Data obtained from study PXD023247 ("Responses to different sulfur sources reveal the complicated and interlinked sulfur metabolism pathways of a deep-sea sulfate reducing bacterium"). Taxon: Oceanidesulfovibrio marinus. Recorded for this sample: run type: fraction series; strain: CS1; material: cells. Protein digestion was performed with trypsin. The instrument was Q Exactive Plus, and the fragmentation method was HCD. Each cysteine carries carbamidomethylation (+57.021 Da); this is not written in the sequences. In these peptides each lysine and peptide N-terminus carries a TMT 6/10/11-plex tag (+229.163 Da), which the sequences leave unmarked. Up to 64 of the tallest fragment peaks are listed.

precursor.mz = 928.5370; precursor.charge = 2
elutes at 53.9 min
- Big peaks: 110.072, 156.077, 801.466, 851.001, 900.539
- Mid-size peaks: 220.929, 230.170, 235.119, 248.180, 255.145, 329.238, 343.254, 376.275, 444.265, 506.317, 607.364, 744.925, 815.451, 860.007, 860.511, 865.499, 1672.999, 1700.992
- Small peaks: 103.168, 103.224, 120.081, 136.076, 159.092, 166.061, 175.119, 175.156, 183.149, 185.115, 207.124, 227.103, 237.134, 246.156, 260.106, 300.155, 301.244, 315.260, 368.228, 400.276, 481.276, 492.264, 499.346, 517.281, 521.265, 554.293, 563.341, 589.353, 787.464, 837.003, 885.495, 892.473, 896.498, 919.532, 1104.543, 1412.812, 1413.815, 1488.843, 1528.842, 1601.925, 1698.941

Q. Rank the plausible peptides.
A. VDFIRPVFVGELVH - 0.99

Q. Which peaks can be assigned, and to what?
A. imm(H) (110.072), imm(F) (120.081), y1 (156.077), cleaved tag (230.170), y2-H2O (237.134), y2 (255.145), internal GEL (300.155), a1 (301.244), b1 (329.238), y3 (368.228), b2 (444.265), y5 (554.293), a3 (563.341), b11++ (744.925), b12++ (801.466), b13++ (851.001), b5 (860.511), precursor-H2O++ (919.532), y12 (1412.812), y12 M+1 (1413.815), b11 (1488.843), b12 (1601.925), a13 (1672.999), b13 (1700.992)

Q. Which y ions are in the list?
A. y1, y2, y3, y5 and y12.